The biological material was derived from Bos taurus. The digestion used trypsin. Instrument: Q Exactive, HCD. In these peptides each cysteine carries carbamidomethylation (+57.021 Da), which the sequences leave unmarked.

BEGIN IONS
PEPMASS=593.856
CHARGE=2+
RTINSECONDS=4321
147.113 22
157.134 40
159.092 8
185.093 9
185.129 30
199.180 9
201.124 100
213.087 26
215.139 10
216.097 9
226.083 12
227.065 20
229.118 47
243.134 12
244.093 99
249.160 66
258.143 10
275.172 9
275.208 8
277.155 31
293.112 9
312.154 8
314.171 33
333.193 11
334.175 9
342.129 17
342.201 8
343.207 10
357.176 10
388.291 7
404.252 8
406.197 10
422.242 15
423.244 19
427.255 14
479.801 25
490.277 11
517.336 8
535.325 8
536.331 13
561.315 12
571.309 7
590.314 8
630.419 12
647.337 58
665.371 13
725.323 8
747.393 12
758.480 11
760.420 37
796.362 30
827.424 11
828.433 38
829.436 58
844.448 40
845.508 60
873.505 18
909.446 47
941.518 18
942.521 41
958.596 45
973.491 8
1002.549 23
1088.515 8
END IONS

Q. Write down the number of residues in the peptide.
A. It has 10 residues.

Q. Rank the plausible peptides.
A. DILSQLEIKK
Confidence: 99%
Alternative assignments: n/a

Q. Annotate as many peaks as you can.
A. 147.113 y1, 201.124 a2, 229.118 b2, 275.208 y2, 342.201 b3, 388.291 y3, 479.801 y8++, 517.336 y4, 630.419 y5, 758.480 y6, 845.508 y7, 958.596 y8
Likely also present: AIEILGGELGSK (2+, m/z 593.84): 185.129 b2, 314.171 b3, 404.252 y4, 427.255 b4, 590.314 y6, 647.337 y7, 760.420 y8, 873.505 y9, 1002.549 y10